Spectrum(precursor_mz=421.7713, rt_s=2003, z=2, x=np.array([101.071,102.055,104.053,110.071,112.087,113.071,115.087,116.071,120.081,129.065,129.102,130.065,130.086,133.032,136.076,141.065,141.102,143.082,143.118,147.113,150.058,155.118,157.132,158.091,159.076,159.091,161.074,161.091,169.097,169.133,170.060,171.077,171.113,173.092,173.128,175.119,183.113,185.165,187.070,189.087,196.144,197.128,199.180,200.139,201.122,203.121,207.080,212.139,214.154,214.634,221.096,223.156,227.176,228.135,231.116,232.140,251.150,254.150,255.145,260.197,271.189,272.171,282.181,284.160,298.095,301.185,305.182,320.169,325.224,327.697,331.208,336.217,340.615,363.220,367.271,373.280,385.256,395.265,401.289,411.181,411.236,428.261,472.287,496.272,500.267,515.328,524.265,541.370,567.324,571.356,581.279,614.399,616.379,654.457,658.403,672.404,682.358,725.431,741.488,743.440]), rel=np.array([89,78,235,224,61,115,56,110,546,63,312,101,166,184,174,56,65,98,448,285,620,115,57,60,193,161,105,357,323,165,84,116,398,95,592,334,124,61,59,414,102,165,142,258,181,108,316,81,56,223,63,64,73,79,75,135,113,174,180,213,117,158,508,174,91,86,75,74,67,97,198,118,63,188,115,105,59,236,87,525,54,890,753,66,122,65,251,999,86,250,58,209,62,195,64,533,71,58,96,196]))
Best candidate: TSIPAILK
Confidence: 0.99
Modified residues: none
Molecular formula: C39H71N9O11
Theoretical neutral mass: 841.5273 Da
Mass error: +0.9 ppm
Bonds covered: 6 of 7
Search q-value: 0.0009
Protein match: Pre-mRNA-processing factor 19 (PRPF19, Q9UMS4)
Taxon: Homo sapiens
Observed mass: 841.528 Da
Peptide ends: one end was not made by the enzyme
Stretches of unproven order: P4-A5
Annotation: 129.102 y1-H2O, 130.086 y1-NH3, 147.113 y1, 161.091 a2, 171.077 b2-H2O, 189.087 b2, 260.197 y2, 271.189 y5²⁺, 284.160 b3-H2O, 373.280 y3, 541.370 y5, 654.457 y6, 741.488 y7

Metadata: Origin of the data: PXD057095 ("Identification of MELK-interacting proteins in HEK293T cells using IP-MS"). Species: Homo sapiens. Sample details: strain: HEK293T; material: cell lysate; extract: anti-FLAG immunoprecipitate, 3×FLAG peptide eluate; time: 48 h after transfection. enzyme=trypsin. Acquisition: HCD on Q Exactive HF.